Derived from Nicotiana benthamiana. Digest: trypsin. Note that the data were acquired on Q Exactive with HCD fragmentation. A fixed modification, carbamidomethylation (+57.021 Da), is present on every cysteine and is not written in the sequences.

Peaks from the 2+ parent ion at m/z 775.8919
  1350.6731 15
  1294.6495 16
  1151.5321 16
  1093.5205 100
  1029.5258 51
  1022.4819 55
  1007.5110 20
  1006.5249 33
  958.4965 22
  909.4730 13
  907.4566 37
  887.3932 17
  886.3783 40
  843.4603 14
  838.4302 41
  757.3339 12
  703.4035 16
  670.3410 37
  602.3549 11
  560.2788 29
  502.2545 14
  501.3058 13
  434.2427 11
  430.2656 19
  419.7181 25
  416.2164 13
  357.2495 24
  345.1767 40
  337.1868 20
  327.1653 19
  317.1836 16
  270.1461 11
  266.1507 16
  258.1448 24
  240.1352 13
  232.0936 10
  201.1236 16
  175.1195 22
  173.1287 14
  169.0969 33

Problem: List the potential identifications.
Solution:
* ISSGIADGM(ox)TTGSPIK	0.99

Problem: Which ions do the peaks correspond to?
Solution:
1093.52 y11+
1022.48 y10+
1029.53 y11-CH4SO+
345.18 b4+
907.46 y9+
258.14 int. SGI
357.25 y3+
327.17 b4-H2O+
201.12 b2+
317.18 a4+
703.40 y7+
1350.67 y14+
843.46 y9-CH4SO+
173.13 a2+
501.31 y5+
240.14 int. SGI-H2O
270.15 b3-H2O+
602.35 y6+
232.09 int. SSG